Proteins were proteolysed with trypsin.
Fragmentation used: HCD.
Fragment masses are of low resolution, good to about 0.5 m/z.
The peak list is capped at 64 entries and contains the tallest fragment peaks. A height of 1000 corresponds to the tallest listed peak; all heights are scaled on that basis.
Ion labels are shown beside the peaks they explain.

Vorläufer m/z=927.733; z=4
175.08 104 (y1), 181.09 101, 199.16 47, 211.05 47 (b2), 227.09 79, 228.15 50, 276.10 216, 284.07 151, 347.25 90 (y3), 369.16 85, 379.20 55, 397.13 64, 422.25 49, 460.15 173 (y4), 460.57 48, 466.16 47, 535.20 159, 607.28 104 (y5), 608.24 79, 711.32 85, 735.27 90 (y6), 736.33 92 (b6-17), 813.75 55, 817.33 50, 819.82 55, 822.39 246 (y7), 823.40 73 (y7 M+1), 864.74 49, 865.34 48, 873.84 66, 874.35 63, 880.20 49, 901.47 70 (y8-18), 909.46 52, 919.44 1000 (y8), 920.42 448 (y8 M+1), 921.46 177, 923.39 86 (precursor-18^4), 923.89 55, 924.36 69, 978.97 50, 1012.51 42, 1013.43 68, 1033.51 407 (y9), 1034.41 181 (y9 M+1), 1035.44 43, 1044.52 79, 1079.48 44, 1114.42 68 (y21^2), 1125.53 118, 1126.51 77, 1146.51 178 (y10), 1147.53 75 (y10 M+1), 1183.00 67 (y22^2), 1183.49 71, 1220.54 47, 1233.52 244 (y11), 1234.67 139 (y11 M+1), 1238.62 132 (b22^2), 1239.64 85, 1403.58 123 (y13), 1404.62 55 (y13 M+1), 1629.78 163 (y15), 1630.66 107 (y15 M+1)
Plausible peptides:
* LPM[Carbamidomethyl]IQLGFC[Carbamidomethyl]IIHAENGVKPEGLSLNPSQFLGDR (40%)
* LPMIQLGFC[Carbamidomethyl]IIH[Carbamidomethyl]AENGVKPEGLSLNPSQFLGDR (15%)
The peaks do not settle the modification site.
Neutral mass: 3706.903 Da